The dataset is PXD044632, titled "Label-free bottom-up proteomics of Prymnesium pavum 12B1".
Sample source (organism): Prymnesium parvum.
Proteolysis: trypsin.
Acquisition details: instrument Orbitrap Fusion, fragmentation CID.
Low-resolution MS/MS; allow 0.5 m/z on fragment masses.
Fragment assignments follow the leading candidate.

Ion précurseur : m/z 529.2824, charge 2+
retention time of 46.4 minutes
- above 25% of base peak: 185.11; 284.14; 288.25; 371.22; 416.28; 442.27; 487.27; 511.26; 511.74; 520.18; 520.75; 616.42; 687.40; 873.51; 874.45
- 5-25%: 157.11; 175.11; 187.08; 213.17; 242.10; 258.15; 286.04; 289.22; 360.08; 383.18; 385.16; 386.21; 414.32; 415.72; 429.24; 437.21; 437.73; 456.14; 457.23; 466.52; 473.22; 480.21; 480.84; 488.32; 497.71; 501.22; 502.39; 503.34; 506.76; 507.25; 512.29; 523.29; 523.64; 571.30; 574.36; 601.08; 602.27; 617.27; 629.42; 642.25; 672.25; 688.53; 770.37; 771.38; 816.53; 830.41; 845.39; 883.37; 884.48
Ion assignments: 157.11 [y1-H2O or a2], 175.11 [y1], 185.11 [b2], 242.10 [b3], 288.25 [y2], 371.22 [b4], 416.28 [y3], 437.21 [y8++], 442.27 [b5], 487.27 [y4], 488.32 [y4 isotope], 520.18 [prec-H2O++], 571.30 [b6], 616.42 [y5], 617.27 [y5 isotope], 642.25 [b7], 687.40 [y6], 688.53 [y6 isotope], 770.37 [b8], 771.38 [b8 isotope], 816.53 [y7], 873.51 [y8], 874.45 [y8 isotope]
Possible peptides:
1) ALGEAEAQLR (prob. 99%)
Modifications: none; Error: -5.8 ppm; Share of listed intensity explained: 54%; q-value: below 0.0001; Organism: Prymnesium parvum; Neutral mass: 1056.550 Da; Residues whose order the peaks leave open: A1-L2